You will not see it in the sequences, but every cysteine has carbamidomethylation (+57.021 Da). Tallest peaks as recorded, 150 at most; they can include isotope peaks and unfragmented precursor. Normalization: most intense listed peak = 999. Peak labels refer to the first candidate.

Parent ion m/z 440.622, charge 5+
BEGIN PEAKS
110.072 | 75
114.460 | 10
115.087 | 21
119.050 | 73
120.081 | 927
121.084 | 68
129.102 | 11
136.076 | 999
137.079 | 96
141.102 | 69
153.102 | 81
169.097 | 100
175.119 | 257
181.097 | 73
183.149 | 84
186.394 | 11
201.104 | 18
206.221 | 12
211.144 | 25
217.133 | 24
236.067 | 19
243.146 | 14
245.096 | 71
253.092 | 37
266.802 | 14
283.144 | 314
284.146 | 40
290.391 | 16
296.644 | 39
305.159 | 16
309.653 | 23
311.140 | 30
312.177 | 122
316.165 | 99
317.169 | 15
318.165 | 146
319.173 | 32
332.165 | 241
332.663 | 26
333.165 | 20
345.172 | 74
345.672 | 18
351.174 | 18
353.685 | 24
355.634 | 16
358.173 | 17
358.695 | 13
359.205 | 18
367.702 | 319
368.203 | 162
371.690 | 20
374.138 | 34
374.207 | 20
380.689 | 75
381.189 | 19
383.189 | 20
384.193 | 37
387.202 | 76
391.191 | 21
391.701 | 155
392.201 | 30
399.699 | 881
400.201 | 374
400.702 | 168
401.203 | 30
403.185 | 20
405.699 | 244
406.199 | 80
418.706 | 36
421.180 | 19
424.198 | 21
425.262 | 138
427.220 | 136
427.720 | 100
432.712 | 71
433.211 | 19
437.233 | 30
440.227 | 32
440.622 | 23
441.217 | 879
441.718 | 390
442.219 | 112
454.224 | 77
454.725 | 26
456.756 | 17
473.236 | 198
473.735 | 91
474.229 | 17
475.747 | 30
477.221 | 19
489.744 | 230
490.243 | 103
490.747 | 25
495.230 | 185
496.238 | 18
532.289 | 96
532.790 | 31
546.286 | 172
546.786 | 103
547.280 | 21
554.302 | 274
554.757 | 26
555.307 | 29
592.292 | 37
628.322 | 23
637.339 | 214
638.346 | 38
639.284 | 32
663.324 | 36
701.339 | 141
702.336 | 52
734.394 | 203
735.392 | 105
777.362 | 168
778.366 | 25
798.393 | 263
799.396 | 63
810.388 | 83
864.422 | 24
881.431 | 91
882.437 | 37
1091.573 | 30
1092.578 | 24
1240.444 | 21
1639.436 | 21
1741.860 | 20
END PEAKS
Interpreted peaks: y1 = 175.119, y2 = 312.177, y3 = 425.262, y4 = 554.302, y5 = 701.339, y5++ = 351.174, y6 = 798.393, y6++ = 399.699, y6+++ = 266.802, y7++ = 473.236, b2 = 243.146, b3 = 358.173, b4 = 495.230, b5++ = 296.644, b6 = 663.324, b6++ = 332.165, b7 = 810.388, b7++ = 405.699, b8 = 881.431, b9++ = 489.744, b10 = 1091.573, b10++ = 546.286, y5-CH4SO = 637.339, y5-CH4SO++ = 319.173, y6-CH4SO = 734.394, y6-CH4SO++ = 367.702, y6-NH3++ = 391.191, b4-H2O = 477.221, p^5 = 440.622, int PA-CO = 141.102, int PA = 169.097, int PL-CO = 183.149, int PL = 211.144, int PM(+15.99) = 245.096, int DH = 253.092, int YF-CO = 283.144, int YF = 311.140, int PAF = 316.165, int PM(+15.99)E = 374.138, int PLY = 374.207, int KDH = 381.189, int PAFA = 387.202, int DHPA = 421.180, imm H = 110.072, imm F = 120.081, imm Y = 136.076, imm F isotope = 121.084, imm Y isotope = 137.079, int YF-CO isotope = 284.146, int PAF isotope = 317.169, b6++ isotope = 332.663, b6++ 2nd isotope = 333.165, y6-CH4SO++ isotope = 368.203, y6++ isotope = 400.201, y6++ 2nd isotope = 400.702, y6++ 3rd isotope = 401.203, b7++ isotope = 406.199, y7++ isotope = 473.735, b9++ isotope = 490.243, b9++ 2nd isotope = 490.747, b4 isotope = 496.238, b10++ isotope = 546.786, y4 isotope = 555.307, y5-CH4SO isotope = 638.346, y5 isotope = 702.336, y6-CH4SO isotope = 735.392, y6 isotope = 799.396, b8 isotope = 882.437, b10 isotope = 1092.578
Possible identities:
#1 NKDHPAFAPLYFPM(+15.99)ELHR [near certain]
Modified residues: oxidation on M14
Theoretical neutral mass: 2198.0731 Da
Intensity explained: 72%
Bond coverage: 16 of 17
Protein match: Heme oxygenase 2 (HMOX2, P30519)

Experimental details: Sample from Homo sapiens. The proteins underwent trypsin digestion. MS2 fragmentation method: HCD.